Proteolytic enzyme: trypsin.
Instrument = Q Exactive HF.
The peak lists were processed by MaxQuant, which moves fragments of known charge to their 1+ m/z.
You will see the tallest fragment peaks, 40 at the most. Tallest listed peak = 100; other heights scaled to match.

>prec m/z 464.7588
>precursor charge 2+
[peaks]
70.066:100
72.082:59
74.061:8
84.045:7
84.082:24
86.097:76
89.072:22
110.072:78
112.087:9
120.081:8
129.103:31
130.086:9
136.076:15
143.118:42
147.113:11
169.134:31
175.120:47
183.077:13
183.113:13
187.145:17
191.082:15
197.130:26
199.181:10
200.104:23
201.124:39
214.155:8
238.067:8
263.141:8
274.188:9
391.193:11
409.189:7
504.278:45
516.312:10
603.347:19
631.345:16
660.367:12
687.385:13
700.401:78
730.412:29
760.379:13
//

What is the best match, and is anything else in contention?
EVPVISER
Confidence: 0.99

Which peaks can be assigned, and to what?
imm(P) 70.066
imm(V) 72.082
imm(E-H2O) 84.045
imm(L/I) 86.097
imm(R-NH3) 112.087
int. VP-CO 169.134
y1 175.120
int. VP 197.130
a2 201.124
y3 391.193
y4 504.278
y5 603.347
y6 700.401

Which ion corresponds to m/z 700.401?
The signal at m/z 700.401 is annotated y6: the last 6 residues (PVISER), charge 1+.